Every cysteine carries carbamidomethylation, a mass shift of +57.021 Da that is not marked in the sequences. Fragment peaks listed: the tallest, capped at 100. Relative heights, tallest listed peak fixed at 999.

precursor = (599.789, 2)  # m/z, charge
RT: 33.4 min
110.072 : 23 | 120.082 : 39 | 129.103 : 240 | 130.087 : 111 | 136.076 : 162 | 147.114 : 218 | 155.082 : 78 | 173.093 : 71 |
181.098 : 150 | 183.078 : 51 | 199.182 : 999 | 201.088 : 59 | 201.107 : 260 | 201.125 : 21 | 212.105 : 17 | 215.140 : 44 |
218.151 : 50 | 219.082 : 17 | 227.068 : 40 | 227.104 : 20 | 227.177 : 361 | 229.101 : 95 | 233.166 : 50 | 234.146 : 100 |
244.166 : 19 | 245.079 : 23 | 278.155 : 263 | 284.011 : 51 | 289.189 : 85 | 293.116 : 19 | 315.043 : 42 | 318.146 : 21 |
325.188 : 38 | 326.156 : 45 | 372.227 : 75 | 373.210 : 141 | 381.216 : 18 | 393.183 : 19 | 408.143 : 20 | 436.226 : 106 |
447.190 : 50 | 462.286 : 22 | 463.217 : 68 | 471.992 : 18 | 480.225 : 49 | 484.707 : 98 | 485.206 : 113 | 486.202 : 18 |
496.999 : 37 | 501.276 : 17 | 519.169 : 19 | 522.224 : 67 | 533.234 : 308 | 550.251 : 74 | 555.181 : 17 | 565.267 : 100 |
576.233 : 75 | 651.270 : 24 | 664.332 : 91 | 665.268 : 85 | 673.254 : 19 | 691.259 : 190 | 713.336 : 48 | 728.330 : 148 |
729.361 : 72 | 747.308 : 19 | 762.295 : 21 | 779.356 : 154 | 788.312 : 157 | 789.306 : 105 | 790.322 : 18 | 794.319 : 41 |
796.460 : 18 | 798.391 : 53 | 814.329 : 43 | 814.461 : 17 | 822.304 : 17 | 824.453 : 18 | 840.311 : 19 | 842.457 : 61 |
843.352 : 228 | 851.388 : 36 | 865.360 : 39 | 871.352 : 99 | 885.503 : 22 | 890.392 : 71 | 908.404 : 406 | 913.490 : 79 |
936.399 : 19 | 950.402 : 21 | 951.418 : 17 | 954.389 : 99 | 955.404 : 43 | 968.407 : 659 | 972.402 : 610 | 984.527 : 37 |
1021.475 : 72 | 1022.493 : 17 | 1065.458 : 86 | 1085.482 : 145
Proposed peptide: LLEDYEM[Oxidation]AAK [99%]
PTMs: oxidation on M7
Formula: C52H83N11O19S
Explained intensity: 46%
Bonds covered: 9 of 9
Protein: N-alpha-acetyltransferase 15, NatA auxiliary subunit (NAA15, Q9BXJ9)
Residues: 160-169
What each peak is: y1-H2O+ (129.103), y1-NH3+ (130.087), imm(Y) (136.076), y1+ (147.114), a2+ (199.182), y2-NH3+ (201.125), y2+ (218.151), b2+ (227.177), y3+ (289.189), y4-CH4SO+ (372.227), int(EDY) (408.143), y4+ (436.226), int(DYEM[Oxidation]) (555.181), y5+ (565.267), y6-CH4SO+ (664.332), y6+ (728.330), y7-CH4SO+ (779.356), y7+ (843.352), y8-CH4SO+ (908.404), y8-H2O+ (954.389), y8+ (972.402), y9+ (1085.482)
Another precursor seems to contribute: MPPGYEEDMK, charge 2, m/z 598.76; its peaks: b2+ (229.101), y2+ (278.155), b3+ (326.156), y3+ (393.183), y4+ (522.224), y5+ (651.270), y6+ (814.329), y7+ (871.352), y8+ (968.407), y9+ (1065.458)

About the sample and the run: The sample was prepared from Homo sapiens. Acquired with HCD fragmentation.